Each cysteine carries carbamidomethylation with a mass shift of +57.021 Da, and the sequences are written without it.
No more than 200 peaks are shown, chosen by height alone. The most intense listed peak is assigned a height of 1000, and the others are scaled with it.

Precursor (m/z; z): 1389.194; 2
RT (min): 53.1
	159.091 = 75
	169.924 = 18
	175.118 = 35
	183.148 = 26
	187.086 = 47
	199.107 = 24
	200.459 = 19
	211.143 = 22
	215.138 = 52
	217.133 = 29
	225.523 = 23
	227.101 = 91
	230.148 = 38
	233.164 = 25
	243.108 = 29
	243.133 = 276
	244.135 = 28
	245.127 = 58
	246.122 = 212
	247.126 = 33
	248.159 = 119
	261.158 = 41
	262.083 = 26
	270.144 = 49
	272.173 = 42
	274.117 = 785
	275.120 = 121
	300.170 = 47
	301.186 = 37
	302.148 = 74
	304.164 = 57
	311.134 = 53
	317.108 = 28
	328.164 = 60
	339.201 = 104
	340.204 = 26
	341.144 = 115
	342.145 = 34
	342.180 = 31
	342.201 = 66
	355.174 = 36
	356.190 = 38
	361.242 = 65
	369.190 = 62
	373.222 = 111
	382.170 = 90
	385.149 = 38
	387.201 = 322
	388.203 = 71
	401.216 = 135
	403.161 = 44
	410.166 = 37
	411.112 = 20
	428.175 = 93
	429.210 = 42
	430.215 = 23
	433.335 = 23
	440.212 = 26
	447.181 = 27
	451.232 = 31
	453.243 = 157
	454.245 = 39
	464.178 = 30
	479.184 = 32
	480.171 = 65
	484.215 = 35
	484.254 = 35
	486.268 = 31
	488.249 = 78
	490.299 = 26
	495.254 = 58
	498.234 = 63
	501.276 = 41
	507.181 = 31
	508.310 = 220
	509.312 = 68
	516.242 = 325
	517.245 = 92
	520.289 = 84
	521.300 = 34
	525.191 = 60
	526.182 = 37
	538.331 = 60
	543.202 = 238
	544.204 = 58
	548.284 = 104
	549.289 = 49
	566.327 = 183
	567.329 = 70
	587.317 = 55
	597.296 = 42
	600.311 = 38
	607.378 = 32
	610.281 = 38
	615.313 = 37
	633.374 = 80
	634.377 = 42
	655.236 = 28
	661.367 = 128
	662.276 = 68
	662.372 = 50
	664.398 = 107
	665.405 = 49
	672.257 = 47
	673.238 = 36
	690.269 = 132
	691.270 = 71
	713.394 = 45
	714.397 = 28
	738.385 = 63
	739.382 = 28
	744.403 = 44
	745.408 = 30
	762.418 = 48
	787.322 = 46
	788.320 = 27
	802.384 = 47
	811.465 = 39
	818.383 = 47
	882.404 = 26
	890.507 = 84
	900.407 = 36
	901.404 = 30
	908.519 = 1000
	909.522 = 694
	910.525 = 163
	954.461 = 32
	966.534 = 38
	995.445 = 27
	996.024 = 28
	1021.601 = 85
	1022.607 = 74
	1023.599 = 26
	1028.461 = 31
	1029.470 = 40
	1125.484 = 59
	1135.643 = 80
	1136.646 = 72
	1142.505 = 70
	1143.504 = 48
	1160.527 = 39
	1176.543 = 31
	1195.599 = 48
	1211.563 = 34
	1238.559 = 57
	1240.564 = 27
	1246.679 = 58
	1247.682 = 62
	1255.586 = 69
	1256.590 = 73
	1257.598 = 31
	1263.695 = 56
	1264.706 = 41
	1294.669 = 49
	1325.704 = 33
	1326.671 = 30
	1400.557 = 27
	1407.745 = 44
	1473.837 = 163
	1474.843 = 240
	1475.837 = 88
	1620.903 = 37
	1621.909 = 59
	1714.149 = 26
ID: SWLEVPENSDFPIQNIPFGVFLTK [90%]
Elemental formula: C132H193N29O37 | Bonds covered: 16 of 23 | Residues whose order the peaks leave open: S1-W2, P6-D10, P12-I13, T23-K24
Matched peaks:
y2	248.159
y3	361.242
y4	508.310
y5	607.378
y6	664.398
y7	811.465
y8	908.519
y9	1021.601
y10	1135.643
y11	1263.695
y13	1473.837
y14	1620.903
b2	274.117
b3	387.201
b4	516.242
b5	615.313
y2-H2O	230.148
y4-H2O	490.299
y8-H2O	890.507
y11-NH3	1246.679
b3-H2O	369.190
b4-H2O	498.234
b5-H2O	597.296
a2	246.122
a4	488.249
a5	587.317
internal PI-CO	183.148
internal PE-CO	199.107
internal PI	211.143
internal LT	215.138
internal FP-CO	217.133
internal PE	227.101
internal FL-CO	233.164
internal QN	243.108
internal LE	243.133
internal FP	245.127
internal FL	261.158
internal WL-CO	272.173
internal WL	300.170
internal PFG	302.148
internal FGV	304.164
internal NSD	317.108
internal PIQ	339.201
internal PEN	341.144
internal LEV	342.201
internal IQN	356.190
internal PFGV	401.216
internal PENS	428.175
internal WLE	429.210
internal VPEN	440.212
internal SDFP	447.181
internal FGVF	451.232
internal PIQN	453.243
internal NSDF	464.178
internal FPIQ	486.268
internal PENSD	543.202
internal PFGVF	548.284
internal PIQNI	566.327
internal PFGVFL	661.367
internal PENSDF	690.269
W immonium	159.091
internal LE M+1	244.135
a2 M+1	247.126
b2 M+1	275.120
internal PIQ M+1	340.204
internal PEN M+1	342.145
b3 M+1	388.203
internal WLE M+1	430.215
internal PIQN M+1	454.245
y4 M+1	509.312
b4 M+1	517.245
internal PENSD M+1	544.204
internal PFGVF M+1	549.289
internal PIQNI M+1	567.329
internal PFGVFL M+1	662.372
y6 M+1	665.405
internal PENSDF M+1	691.270
y8 M+1	909.522
y8 M+2	910.525
y9 M+1	1022.607
y10 M+1	1136.646
y11-NH3 M+1	1247.682
y11 M+1	1264.706
y13 M+1	1474.843
y13 M+2	1475.837
y14 M+1	1621.909

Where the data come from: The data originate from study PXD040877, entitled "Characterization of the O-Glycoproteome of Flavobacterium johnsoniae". The sample under study is from Flavobacterium johnsoniae UW101. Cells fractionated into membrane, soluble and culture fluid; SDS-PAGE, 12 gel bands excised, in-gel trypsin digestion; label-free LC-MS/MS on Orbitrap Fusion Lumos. Experimental condition: strain: UW101; material: soluble fraction; extract: SDS-PAGE gel bands, trypsin digest. Digestion: trypsin. Measurements were performed with Orbitrap Fusion Lumos as the instrument.